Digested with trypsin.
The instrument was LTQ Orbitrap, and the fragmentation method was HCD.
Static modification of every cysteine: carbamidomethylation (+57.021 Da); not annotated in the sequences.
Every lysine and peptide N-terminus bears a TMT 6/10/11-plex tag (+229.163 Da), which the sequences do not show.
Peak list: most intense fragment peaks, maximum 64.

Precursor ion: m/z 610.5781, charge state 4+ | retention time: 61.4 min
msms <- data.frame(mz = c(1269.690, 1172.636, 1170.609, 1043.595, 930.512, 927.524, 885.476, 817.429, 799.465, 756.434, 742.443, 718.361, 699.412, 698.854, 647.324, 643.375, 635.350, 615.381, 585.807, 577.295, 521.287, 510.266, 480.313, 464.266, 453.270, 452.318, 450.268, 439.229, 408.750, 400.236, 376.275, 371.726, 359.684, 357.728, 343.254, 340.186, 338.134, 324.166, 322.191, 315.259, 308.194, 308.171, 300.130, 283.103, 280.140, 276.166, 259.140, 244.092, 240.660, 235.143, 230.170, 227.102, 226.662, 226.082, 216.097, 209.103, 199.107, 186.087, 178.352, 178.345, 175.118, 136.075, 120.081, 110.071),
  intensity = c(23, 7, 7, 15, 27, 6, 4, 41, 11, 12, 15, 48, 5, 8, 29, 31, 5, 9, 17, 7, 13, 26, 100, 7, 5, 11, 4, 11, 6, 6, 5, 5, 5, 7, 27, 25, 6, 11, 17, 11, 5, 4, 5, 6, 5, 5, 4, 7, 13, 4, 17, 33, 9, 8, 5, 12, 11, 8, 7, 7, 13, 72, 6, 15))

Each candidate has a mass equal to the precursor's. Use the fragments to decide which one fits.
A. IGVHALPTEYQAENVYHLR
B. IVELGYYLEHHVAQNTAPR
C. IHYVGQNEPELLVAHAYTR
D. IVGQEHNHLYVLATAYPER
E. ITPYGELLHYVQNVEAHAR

IHYVGQNEPELLVAHAYTR, candidate C. Matched b and y ion counts: 2 for A, 2 for B, 29 for C, 3 for D and 2 for E.

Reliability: almost certain
Fragment ions: y1 = 175.118, y2 = 276.166, y3 = 439.229, y4 = 510.266, y5 = 647.324, y5(2+) = 324.166, y6 = 718.361, y6(2+) = 359.684, y7 = 817.429, y8 = 930.512, y9 = 1043.595, y10 = 1172.636, y11 = 1269.690, y11(2+) = 635.350, b1 = 343.254, b2 = 480.313, b2(2+) = 240.660, b3 = 643.375, b3(2+) = 322.191, b4 = 742.443, b4(2+) = 371.726, b5 = 799.465, b5(2+) = 400.236, b6 = 927.524, b6(2+) = 464.266, b7(2+) = 521.287, b8 = 1170.609, b8(2+) = 585.807, b10(2+) = 698.854, y2-NH3 = 259.140, b8-NH3(2+) = 577.295, a1 = 315.259, a2 = 452.318, a3 = 615.381, internal-GQ = 186.087, internal-EP-CO = 199.107, internal-AH = 209.103, internal-NE-CO = 216.097, internal-NE-H2O = 226.082, internal-EP = 227.102, internal-NE = 244.092, internal-AHA = 280.140, internal-GQN = 300.130, internal-VAH = 308.171, internal-PEL = 340.186, internal-PELL = 453.270, imm. H = 110.071, imm. Y = 136.075, intact tag = 230.170